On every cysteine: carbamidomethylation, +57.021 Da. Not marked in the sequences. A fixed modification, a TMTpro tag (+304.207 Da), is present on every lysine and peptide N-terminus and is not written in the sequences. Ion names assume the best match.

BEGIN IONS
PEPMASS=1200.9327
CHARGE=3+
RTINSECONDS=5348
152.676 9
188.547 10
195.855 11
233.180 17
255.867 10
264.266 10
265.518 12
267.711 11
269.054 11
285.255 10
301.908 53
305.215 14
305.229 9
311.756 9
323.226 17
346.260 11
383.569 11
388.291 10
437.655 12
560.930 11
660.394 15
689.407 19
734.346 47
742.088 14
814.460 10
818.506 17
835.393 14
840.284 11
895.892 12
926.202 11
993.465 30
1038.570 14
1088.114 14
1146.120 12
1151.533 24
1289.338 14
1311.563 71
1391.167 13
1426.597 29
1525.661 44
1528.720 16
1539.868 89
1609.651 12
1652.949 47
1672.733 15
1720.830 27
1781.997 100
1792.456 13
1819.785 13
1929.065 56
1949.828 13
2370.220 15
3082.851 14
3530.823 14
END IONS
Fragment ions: y6 at 734.346; y7 at 835.393; y9 at 993.465; y11 at 1151.533; y12 at 1311.563; y13 at 1426.597; y14 at 1525.661; y15 at 1672.733; y16 at 1819.785; b6(2+) at 660.394; b8 at 1539.868; b9 at 1652.949; b10 at 1781.997; b11 at 1929.065; b12(2+) at 1038.570; b13(2+) at 1088.114; whole tag at 305.215
Peptide: LEKPNEGYLEFFVDCSASATPEFEGR
Probability correct: 90%
Modifications: only the fixed ones
Error: +0.6 ppm
Matched intensity: 55%
Cleavages seen: 12 of 25
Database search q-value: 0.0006
Order taken from the database: L1-E6, G7-Y8, S16-A17, S18-A19, P21-R26

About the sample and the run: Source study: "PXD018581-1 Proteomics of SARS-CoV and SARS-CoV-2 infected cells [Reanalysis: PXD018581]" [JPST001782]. Samples were multiplexed with TMT labelling, so each run holds several conditions. Conditions of this sample: organism: Homo sapiens; strain: H1299; material: cells. Digested with trypsin. Instrument = Q Exactive HF-X.